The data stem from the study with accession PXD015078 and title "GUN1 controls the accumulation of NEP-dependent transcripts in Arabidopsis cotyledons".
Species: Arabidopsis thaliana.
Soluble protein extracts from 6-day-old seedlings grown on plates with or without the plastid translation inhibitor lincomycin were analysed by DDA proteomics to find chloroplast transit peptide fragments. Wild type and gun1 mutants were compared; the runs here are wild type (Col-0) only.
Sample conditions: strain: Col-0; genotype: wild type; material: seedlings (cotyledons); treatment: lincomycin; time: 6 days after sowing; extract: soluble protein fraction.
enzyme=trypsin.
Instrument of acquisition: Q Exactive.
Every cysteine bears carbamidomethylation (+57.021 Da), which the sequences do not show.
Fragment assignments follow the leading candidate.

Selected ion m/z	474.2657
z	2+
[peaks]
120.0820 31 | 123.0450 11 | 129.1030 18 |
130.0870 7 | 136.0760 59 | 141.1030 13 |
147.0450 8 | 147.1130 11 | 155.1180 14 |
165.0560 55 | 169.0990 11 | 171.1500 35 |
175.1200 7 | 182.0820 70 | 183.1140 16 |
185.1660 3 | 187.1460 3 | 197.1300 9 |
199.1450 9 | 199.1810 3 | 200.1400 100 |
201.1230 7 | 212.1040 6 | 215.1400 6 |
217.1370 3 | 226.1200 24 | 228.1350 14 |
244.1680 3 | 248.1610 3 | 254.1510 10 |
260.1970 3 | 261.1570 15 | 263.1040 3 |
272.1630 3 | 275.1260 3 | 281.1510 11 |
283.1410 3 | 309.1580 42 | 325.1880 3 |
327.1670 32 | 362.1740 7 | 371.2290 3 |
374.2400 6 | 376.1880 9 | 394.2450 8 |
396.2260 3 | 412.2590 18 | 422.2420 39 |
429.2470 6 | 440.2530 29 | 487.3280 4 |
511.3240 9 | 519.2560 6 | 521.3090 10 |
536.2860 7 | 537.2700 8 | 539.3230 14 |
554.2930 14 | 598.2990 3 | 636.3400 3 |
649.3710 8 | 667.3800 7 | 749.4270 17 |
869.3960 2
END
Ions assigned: a2 (200.1400) | y1 (182.0820) | Imm-Y (136.0760) | int(PAGT) (327.1670) | int(PAGTL) (440.2530) | int(PAG) (226.1200) | b8-NH3 (749.4270) | int(PAGTLV) (539.3230) | b6 (554.2930) | b2 (228.1350) | y2 (281.1510) | int(GTL-H2O) (254.1510) | b6-NH3 (537.2700) | b7-H2O (649.3710) | b7 (667.3800) | b6-H2O (536.2860) | int(GTL) (272.1630) | b3 (325.1880) | b4 (396.2260) | int(GTLV) (371.2290)
Leading candidate: NIPAGTLVY - 0.99
Monoisotopic mass: 946.5124 Da | Precursor mass error: +4.7 ppm | Explained intensity: 47% | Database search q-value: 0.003 | Peptide ends: one end was not made by the enzyme | Order not shown by the fragments: N1-I2, G5-T6